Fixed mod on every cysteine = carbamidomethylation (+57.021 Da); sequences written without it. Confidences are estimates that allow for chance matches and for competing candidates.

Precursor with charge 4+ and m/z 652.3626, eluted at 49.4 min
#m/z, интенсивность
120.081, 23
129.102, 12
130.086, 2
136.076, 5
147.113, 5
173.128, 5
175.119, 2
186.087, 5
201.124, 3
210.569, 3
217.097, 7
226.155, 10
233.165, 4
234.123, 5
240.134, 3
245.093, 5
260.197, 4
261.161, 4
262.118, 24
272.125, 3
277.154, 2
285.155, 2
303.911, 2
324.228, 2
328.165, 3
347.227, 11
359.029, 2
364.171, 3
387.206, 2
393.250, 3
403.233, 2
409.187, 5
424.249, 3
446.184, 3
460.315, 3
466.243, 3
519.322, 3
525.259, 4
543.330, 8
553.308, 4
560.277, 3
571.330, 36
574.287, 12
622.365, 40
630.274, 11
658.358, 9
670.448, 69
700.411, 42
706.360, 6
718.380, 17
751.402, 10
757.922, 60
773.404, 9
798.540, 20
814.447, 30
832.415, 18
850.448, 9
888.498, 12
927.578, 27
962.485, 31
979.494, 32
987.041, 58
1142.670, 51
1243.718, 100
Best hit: FNFPKPTFLDGVTSQEKPLLSLK, 99%
PTMs: none
Mass error: +2.2 ppm
Intensity explained: 75%
Cleavages seen: 15 of 22
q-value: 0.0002
Precursor neutral mass: 2605.421 Da
Assignments: 147.113 is y1; 260.197 is y2; 347.227 is y3; 460.315 is y4; 670.448 is y6; 798.540 is y7; 927.578 is y8; 1142.670 is y10; 1243.718 is y11; 622.365 is y11++; 700.411 is y13++; 757.922 is y14++; 987.041 is y18++; 658.358 is y18+++; 262.118 is b2; 409.187 is b3; 979.494 is b8; 129.102 is y1-H2O; 130.086 is y1-NH3; 519.322 is y9-H2O++; 245.093 is b2-NH3; 962.485 is b8-NH3; 234.123 is a2; 173.128 is int. VT-CO; 201.124 is int. VT; 226.155 is int. PK; 233.165 is int. FL-CO; 261.161 is int. FL; 272.125 is int. DGV; 324.228 is int. PLL; 446.184 is int. TSQE; 574.287 is int. PTFLD; 120.081 is imm F

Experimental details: Organism(s): Polytomella sp. SAG 198.80. Sample details: strain: SAG 198.80; material: cells; medium: HBP medium with butyrate (1 gC/L); time: exponential growth phase. Peptides were generated by digestion with trypsin. Recorded on Q Exactive HF.